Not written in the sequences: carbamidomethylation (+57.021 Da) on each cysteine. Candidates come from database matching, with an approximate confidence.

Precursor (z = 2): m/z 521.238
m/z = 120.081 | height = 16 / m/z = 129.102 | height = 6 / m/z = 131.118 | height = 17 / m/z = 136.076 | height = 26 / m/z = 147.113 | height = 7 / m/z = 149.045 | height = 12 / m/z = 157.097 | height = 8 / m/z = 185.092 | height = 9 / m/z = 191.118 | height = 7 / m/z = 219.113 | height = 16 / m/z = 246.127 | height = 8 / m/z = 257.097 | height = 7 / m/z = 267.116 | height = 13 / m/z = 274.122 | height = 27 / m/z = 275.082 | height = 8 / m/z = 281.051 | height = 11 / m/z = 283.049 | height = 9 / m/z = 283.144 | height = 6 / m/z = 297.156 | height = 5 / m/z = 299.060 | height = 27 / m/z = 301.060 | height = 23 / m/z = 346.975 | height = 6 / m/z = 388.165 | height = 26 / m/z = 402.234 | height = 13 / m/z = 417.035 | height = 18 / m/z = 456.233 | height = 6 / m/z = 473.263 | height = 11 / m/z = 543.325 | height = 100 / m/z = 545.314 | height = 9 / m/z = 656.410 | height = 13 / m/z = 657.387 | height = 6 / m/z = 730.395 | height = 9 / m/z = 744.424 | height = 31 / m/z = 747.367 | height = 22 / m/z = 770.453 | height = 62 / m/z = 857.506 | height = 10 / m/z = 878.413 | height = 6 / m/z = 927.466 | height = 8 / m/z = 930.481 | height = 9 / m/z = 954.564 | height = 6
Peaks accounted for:
| m/z | ion |
|---|---|
| 147.113 | y1 |
| 747.367 | y6 |
| 878.413 | y7 |
| 129.102 | y1-H2O |
| 267.116 | a2 |
| 136.076 | imm Y |
Ranked matches:
1) YMWEGEVK [90%]
Modified residues: none
Elemental formula: C48H68N10O14S
Calculated monoisotopic mass: 1040.4637 Da
Matched intensity: 13%
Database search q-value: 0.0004
Protein: Zinc finger protein 318 (ZNF318, Q5VUA4)

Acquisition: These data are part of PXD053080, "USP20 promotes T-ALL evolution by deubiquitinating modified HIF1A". Taxon: Homo sapiens. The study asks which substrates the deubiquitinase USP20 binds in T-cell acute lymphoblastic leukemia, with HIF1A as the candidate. Sample conditions: material: cell lysate immunoprecipitate; genotype: USP20-Flag overexpression; treatment: anti-Flag (USP20-Flag) pull-down. Protein digestion was performed with trypsin. Source instrument: Orbitrap Exploris 480. Charge deconvolution was applied to those fragments whose charge was readable.